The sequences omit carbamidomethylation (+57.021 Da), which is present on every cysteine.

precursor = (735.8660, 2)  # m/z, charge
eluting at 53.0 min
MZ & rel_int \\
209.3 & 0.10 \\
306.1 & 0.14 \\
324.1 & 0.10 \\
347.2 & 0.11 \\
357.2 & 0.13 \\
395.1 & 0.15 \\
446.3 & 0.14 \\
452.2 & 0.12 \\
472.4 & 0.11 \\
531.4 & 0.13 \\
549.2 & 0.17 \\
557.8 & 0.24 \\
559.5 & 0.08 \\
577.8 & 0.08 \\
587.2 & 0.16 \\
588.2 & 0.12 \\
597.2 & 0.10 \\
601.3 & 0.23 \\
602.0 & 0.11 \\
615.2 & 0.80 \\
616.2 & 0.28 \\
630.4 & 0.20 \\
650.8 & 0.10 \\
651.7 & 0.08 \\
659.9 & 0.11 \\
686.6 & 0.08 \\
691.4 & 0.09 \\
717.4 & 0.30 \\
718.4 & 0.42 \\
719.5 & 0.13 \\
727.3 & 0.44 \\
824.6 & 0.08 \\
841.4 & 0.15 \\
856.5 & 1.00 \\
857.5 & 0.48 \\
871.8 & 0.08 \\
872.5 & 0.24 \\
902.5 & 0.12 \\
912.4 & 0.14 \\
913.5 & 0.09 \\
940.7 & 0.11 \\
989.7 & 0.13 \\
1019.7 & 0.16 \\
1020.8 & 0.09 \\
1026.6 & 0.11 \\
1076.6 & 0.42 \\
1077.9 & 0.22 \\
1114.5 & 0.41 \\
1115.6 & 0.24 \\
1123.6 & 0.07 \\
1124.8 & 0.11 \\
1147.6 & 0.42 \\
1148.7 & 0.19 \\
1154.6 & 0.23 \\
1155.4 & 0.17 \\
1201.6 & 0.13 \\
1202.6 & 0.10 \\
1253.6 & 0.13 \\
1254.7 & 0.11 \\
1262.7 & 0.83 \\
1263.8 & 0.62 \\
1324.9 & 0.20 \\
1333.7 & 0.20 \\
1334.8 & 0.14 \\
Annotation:
  446.3 y4+
  559.5 y5+
  630.4 y6+
  856.5 y8+
  1019.7 y9+
  1076.6 y10+
  1147.6 y11+
  1262.7 y12+
  1333.7 y13+
  209.3 b2+
  324.1 b3+
  395.1 b4+
  452.2 b5+
  615.2 b6+
  841.4 b8+
  912.4 b9+
  1154.6 b11+
  577.8 b11++
  1253.6 b12+
  306.1 b3-H2O+
  597.2 b6-H2O+
  587.2 a6+
  727.3 p-H2O++
  616.2 b6+ isotope
  857.5 y8+ isotope
  913.5 b9+ isotope
  1020.8 y9+ isotope
  1148.7 y11+ isotope
  1155.4 b11+ isotope
  1254.7 b12+ isotope
  1263.8 y12+ isotope
  1334.8 y13+ isotope
Peptide call: HADAGYPEAIEVAK
Probability correct: 0.99
Calculated monoisotopic mass: 1469.7151 Da
Matched intensity: 63%
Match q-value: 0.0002
Order not fixed by the main ion series: P7-E8, A13-K14

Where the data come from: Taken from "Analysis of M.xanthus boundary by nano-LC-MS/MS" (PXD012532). Material from Myxococcus xanthus DK 1622 was analysed. Sample details: strain: DK1622; material: colony cells from interaction zone; medium: CTT agar (1.5%); pairing: wild type with wild type (non-boundary); genotype: wild type. enzyme=trypsin. Peptides were fragmented with CID and the spectra were recorded on LTQ Orbitrap Velos. Expect fragment mass errors of up to 0.5 m/z.